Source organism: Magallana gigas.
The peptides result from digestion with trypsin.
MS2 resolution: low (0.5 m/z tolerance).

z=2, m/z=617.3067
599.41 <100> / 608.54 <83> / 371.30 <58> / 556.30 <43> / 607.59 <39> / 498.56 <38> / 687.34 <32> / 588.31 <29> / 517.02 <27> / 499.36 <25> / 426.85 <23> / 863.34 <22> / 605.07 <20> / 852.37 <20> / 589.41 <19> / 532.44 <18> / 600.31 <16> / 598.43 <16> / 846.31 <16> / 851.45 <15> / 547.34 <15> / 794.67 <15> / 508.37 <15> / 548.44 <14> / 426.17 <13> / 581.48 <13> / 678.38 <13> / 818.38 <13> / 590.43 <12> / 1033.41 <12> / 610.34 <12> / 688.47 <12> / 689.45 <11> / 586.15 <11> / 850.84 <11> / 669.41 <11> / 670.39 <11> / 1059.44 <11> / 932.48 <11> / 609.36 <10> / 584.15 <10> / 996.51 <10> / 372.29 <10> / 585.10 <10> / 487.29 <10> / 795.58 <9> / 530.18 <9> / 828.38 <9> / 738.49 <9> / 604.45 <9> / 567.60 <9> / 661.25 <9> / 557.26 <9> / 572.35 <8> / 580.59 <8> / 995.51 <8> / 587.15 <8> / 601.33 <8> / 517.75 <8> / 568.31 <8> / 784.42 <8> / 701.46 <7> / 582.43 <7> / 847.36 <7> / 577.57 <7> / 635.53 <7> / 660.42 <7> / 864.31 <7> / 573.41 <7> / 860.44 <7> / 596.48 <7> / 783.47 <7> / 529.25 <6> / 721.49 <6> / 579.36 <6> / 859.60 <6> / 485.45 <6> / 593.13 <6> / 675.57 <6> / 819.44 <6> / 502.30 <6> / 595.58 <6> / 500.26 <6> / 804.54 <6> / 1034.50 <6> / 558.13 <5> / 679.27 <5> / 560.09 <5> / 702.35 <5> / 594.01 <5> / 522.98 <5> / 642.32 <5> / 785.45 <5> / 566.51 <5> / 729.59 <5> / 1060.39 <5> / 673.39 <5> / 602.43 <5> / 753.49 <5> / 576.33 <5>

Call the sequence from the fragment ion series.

From precursor m/z 617.3067 and charge 2+, the neutral mass comes to 1232.599 Da.

Starting from water plus a proton (19.018), the y series reads from the C-terminus:
y ion 371.30: +352.28 = an unresolved gap
y ion 499.36: +128.06 = K/Q
y ion 556.30: +56.94 = G
y ion 687.34: +131.04 = M
y ion 818.38: +131.04 = M
y ion 932.48: +114.10 = N
y ion 1033.41: +100.93 = T
The whole peptide (MH+) lies 200.20 above the last y ion, matching possibly A + E, or L/I + S, or T + V

b ladder as read from the N-terminus, with a proton (1.007) as the base:
b ion 547.34: +546.33 = an unresolved gap
b ion 678.38: +131.04 = M
b ion 863.34: +184.96 = possibly A + N, or G + K/Q
b ion 1059.44: +196.10 = possibly P + V
Between the last b ion and the whole peptide (MH+ - H2O): 156.16 = R

Result: <gap 200.20>TNMMG(K/Q)<gap 196.10>R, incomplete where a mass is shown.

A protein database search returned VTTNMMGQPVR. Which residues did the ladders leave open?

200.20: VT, 200.116 by calculation
196.10: PV, 196.121 by calculation
Calculated mass 1232.601 Da; observed 1232.599 Da.

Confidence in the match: firm
Identified fragments: {"371.30": "y3", "372.29": "y3 isotope", "499.36": "y4", "500.26": "y4 isotope", "529.25": "b5-H2O", "547.34": "b5", "556.30": "y5", "557.26": "y5 isotope", "608.54": "precursor-H2O^2+", "661.25": "b6-NH3", "678.38": "b6", "679.27": "b6 isotope", "687.34": "y6", "688.47": "y6 isotope", "818.38": "y7", "819.44": "y7 isotope", "863.34": "b8", "864.31": "b8 isotope", "932.48": "y8", "1033.41": "y9", "1034.50": "y9 isotope", "1059.44": "b10", "1060.39": "b10 isotope"}